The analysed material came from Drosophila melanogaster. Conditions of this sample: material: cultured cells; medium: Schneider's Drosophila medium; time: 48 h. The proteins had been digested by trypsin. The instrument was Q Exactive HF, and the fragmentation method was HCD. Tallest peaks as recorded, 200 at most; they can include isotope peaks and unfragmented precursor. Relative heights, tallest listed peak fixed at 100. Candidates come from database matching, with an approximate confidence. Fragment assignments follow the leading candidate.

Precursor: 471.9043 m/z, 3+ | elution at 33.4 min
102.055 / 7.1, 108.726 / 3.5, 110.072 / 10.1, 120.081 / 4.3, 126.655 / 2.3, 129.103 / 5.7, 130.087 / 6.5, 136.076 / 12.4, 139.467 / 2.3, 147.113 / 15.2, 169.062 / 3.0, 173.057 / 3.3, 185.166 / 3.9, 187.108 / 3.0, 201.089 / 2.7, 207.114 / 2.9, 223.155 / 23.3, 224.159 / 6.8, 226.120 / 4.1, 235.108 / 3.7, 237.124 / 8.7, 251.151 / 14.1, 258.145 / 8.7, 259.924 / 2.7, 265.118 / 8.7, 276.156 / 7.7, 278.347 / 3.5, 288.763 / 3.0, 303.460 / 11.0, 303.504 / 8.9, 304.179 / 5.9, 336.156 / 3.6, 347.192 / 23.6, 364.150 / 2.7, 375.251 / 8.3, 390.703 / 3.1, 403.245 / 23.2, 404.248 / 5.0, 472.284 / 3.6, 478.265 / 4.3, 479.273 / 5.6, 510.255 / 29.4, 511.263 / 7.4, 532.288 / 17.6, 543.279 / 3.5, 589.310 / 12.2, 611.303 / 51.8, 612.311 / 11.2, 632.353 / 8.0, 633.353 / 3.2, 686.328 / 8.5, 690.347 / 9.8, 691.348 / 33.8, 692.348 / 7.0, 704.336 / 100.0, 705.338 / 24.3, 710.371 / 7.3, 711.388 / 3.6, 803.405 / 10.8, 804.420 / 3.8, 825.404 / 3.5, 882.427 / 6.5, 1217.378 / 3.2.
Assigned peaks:
| m/z | ion |
|---|---|
| 147.11 | y1 |
| 276.16 | y2 |
| 347.19 | y3 |
| 510.26 | y4 |
| 611.30 | y5 |
| 710.37 | y6 |
| 825.40 | y7 |
| 882.43 | y8 |
| 304.18 | b2 |
| 403.25 | b3 |
| 532.29 | b4 |
| 589.31 | b5 |
| 704.34 | b6 |
| 803.41 | b7 |
| 129.10 | y1-H2O |
| 130.09 | y1-NH3 |
| 258.15 | y2-H2O |
| 686.33 | b6-H2O |
| 375.25 | a3 |
| 173.06 | internal GD |
| 207.11 | internal YA-CO |
| 235.11 | internal YA |
| 237.12 | internal TY-CO |
| 265.12 | internal TY |
| 336.16 | internal TYA |
| 364.15 | internal YAE |
| 102.06 | imm E |
| 120.08 | imm F |
| 136.08 | imm Y |
| 404.25 | b3+i |
| 511.26 | y4+i |
| 612.31 | y5+i |
| 705.34 | b6+i |
Proposed peptide: RFVEGDVTYAEK 99%
Mods: none
Chemical formula: C63H96N16O21
Error: -1.8 ppm
Matched intensity: 69%
Backbone bonds with an ion: 10 of 11
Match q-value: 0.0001